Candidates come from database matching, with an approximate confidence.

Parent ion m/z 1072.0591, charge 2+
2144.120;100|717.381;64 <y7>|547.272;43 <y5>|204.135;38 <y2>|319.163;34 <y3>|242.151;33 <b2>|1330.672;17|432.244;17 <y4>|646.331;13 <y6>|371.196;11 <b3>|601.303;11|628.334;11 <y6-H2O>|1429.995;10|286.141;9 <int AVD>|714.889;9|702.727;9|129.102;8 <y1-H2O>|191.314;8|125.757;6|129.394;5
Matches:
- LQESLDKAEADLIAVDLDGK (90%)
Modifications: none | Formula: C92H155N23O35 | Theoretical neutral mass: 2142.1056 Da | Precursor error: -0.9 ppm | Cleavages seen: 8 of 19 | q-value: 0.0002 | Taxon: Trichoplusia ni | Residues the ladder does not order: L1-Q2, S4-I13, G19-K20

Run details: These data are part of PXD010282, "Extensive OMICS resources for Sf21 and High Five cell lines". The study covers Spodoptera frugiperda and Trichoplusia ni. The sample was digested using trypsin. The software merged each recognised isotope cluster into one peak at charge 1.